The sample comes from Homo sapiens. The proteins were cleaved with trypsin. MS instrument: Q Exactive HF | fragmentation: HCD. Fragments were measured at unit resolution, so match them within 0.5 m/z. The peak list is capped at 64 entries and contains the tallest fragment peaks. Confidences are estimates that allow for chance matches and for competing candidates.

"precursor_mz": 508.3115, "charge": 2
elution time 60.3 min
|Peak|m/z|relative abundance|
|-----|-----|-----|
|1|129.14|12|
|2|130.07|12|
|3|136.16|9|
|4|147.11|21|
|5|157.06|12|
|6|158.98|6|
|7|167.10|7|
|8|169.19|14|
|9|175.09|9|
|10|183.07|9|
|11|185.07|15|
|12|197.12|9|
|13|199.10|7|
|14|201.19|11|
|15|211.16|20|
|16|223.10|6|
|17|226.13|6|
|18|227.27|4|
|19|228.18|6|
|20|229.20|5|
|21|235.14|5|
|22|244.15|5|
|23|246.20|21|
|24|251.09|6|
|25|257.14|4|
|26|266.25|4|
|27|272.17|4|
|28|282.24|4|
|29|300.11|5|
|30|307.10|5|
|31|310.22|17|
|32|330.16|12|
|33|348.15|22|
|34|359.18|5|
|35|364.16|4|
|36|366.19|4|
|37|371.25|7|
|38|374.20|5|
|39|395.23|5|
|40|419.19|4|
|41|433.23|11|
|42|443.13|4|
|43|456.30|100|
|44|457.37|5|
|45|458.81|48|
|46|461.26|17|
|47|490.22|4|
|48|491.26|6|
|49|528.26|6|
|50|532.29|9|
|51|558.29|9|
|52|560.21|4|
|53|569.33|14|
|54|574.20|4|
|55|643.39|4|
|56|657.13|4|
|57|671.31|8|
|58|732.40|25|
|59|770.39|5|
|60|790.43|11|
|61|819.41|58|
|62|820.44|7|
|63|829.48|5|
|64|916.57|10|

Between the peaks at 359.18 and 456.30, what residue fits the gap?
Subtraction gives 97.12, which matches the residue mass of proline (P) (97.05).

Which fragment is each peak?
y(4) (456.30), y(7) (819.41), y(8)^2 (458.81), y(6) (732.40), y(2) (246.20), y(1) (147.11), a(2) (169.19), y(5) (569.33), y(1)-NH3 (130.07), y(1)-H2O (129.14), y(8) (916.57), b(2) (197.12), a(5) (532.29), imm Y (136.16), y(7)+i (820.44), y(2)-H2O (228.18), b(7) (770.39), y(3) (359.18), y(4)+i (457.37), a(4) (419.19), b(5) (560.21), b(3)-H2O (266.25)

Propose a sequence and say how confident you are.
VPSYIPLVK 99%

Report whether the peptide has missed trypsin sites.
None.